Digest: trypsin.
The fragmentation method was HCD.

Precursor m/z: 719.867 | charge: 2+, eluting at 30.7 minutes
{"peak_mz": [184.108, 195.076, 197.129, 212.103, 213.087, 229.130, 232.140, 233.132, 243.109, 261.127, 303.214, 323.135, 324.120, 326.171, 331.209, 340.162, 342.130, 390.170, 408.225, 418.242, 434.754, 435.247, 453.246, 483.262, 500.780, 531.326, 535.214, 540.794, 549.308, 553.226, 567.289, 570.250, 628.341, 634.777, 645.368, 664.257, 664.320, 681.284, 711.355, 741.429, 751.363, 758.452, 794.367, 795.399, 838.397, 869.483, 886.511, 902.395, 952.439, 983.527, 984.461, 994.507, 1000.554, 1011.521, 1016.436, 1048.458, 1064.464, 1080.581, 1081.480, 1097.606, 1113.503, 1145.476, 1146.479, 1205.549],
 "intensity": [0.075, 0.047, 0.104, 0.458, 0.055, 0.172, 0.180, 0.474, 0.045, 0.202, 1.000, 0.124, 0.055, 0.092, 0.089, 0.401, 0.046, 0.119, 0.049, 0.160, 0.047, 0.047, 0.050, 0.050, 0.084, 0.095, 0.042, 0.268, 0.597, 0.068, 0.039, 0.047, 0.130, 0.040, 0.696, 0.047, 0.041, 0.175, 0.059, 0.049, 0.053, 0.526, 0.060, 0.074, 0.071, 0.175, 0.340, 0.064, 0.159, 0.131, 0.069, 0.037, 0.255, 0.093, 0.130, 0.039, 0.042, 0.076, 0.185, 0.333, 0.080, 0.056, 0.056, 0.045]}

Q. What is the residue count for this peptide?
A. 12 residues.

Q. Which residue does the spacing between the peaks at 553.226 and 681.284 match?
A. The match is glutamine (Q): gap 128.058, residue mass 128.059.

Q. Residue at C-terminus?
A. Arginine, i.e. R.

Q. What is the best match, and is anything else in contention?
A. [Gln->pyro-Glu]-QTEPNQINIDKR
Estimated confidence: very strong, 99%
Next best: nothing close

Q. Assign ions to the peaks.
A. int PN-CO at 184.108; b2-H2O at 195.076; int PN at 212.103; b2 at 213.087; int NQ at 243.109; y2 at 303.214; b3-H2O at 324.120; int PNQ at 340.162; b3 at 342.130; y3 at 418.242; y7-H2O++ at 434.754; y7-NH3++ at 435.247; int PNQI at 453.246; y8++ at 500.780; y4 at 531.326; b5-H2O at 535.214; y9-NH3++ at 540.794; y9++ at 549.308; b5 at 553.226; int PNQIN at 567.289; y5-NH3 at 628.341; y5 at 645.368; b6-NH3 at 664.257; b6 at 681.284; p-NH3++ at 711.355; y6-NH3 at 741.429; y6 at 758.452; b7 at 794.367; y7-NH3 at 869.483; y7 at 886.511; y8-NH3 at 983.527; y8 at 1000.554; y9-NH3 at 1080.581; y9 at 1097.606

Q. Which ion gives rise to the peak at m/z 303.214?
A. The peak at m/z 303.214 is the ion y2, which here means the last 2 residues (KR), charge 1+.

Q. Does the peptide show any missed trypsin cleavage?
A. Count: 1. Location: after K11.

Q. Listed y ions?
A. y2, y3, y4, y5, y6, y7, y8 and y9.